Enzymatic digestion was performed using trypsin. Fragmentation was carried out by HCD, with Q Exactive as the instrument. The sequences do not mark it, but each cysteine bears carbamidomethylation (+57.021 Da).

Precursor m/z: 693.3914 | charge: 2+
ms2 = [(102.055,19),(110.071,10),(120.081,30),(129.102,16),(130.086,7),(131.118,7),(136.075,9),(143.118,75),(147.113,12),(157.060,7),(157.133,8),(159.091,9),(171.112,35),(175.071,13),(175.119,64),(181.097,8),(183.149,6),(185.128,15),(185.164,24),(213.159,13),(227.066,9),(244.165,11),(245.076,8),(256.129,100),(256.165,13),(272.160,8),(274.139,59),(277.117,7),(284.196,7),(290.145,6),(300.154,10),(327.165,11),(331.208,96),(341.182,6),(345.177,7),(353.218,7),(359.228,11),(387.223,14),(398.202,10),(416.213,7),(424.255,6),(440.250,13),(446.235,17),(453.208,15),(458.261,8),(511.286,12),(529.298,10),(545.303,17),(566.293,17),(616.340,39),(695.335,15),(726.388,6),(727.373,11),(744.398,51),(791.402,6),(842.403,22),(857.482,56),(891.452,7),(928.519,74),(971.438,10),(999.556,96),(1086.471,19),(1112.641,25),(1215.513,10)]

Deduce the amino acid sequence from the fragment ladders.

With m/z 693.3914 and charge 2+, the precursor has a neutral mass of 1384.768 Da.

y ladder, read from the C-terminal end, beginning with water plus a proton (19.018):
y1 175.119: +156.101 = R
y? 331.208: +156.089 = possibly R, or G + V
y? 446.235: +115.027 = D
y? 545.303: +99.068 = V
y? 616.340: +71.037 = A
y? 744.398: +128.058 = Q
y? 857.482: +113.084 = L/I
y? 928.519: +71.037 = A
y? 999.556: +71.037 = A
y? 1112.641: +113.085 = L/I
How far from the last y ion to MH+? 273.13 = possibly C(+57.02) + L/I

Stepping through the b ions from the N-terminus, beginning from a proton (1.007):
b2 175.071: +174.064 = a mass that would fit S + S
b3 274.139: +99.068 = V
b4 387.223: +113.084 = L/I
b5 458.261: +71.038 = A
b6 529.298: +71.037 = A

What the steps support is (174.064 Da)VLAALQAVD(156.089 Da)R; they leave the rest open. Read L as L or I.

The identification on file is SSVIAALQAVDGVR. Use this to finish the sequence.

174.064: SS, 174.064 by calculation
156.089: GV, 156.090 by calculation
Peptide mass: 1384.767 Da (calculated).

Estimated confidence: 99%
What each peak is: b2-H2O 157.060, int IA-CO 157.133, b2 175.071, y1 175.119, int IA 185.128, int VI-CO 185.164, int VI 213.159, b3-H2O 256.129, int IAA 256.165, b3 274.139, int VIA 284.196, y3 331.208, a4 359.228, b4 387.223, b5-H2O 440.250, y4 446.235, b5 458.261, b6-H2O 511.286, b6 529.298, y5 545.303, y6 616.340, y7-H2O 726.388, y7-NH3 727.373, y7 744.398, y8 857.482, y9 928.519, y10 999.556, y11 1112.641
Probable co-eluting peptide: GLEDEFELYDR, 2+, precursor 693.31. Ions: b2 171.112, y2 290.145, b3 300.154, y3 453.208, y4 566.293, y5 695.335, y6 842.403, y7 971.438, y8 1086.471, y9 1215.513